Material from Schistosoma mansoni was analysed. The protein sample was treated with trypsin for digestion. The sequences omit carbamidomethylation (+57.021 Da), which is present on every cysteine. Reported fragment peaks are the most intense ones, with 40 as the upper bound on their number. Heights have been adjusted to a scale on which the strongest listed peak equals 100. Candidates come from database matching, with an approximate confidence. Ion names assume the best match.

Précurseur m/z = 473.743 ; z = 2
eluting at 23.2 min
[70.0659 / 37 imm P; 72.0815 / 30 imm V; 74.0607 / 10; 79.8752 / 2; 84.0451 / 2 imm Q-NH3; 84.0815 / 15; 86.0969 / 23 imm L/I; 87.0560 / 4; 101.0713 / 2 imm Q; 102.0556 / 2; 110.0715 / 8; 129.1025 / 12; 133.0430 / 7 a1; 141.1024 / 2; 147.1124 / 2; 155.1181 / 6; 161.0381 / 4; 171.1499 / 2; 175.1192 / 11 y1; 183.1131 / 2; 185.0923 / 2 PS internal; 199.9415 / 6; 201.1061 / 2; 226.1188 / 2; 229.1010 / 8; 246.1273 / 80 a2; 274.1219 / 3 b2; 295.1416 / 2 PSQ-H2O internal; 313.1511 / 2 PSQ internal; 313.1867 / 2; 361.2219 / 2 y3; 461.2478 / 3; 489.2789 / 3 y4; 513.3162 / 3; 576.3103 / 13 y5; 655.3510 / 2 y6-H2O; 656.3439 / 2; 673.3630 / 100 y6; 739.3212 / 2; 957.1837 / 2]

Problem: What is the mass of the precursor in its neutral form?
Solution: The value is 945.471 Da, the product of (m/z − 1.00728) and 2.

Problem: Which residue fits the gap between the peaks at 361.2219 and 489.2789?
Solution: The gap equals 128.0570 and corresponds to glutamine (Q), which has a residue mass of 128.0586.

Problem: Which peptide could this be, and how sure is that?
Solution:
1) CIPSQVSR 99%

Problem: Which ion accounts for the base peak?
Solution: m/z 673.3630 is y6: the last 6 residues (PSQVSR), charge 1+.

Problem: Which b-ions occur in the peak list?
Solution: b2.